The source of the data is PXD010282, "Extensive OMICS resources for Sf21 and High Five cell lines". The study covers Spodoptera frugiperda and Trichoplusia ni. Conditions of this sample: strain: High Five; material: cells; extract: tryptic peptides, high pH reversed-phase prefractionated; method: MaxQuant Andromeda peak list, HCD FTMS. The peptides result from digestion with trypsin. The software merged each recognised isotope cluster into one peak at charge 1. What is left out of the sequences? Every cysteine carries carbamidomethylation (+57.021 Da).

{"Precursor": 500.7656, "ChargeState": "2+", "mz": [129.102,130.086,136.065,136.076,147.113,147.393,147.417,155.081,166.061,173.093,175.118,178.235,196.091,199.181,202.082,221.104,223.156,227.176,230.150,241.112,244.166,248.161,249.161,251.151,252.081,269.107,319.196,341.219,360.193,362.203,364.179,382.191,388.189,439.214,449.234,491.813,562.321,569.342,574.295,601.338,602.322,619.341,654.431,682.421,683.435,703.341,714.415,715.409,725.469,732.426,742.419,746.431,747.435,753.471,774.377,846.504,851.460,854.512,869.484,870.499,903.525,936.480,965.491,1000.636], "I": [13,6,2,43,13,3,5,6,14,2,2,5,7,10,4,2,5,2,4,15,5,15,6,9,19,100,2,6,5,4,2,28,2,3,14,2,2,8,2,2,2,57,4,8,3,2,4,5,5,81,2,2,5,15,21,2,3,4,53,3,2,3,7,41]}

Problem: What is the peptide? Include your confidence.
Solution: MHLGLSNTK (0.99)

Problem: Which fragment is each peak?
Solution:
- 147.113: y1
- 248.161: y2
- 362.203: y3
- 449.234: y4
- 562.321: y5
- 619.341: y6
- 732.426: y7
- 869.484: y8
- 269.107: b2
- 382.191: b3
- 439.214: b4
- 129.102: y1-H2O
- 130.086: y1-NH3
- 230.150: y2-H2O
- 714.415: y7-H2O
- 364.179: b3-H2O
- 241.112: a2
- 202.082: internal-SN
- 223.156: internal-HL-CO
- 251.151: internal-HL

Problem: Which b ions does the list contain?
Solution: b2, b3 and b4.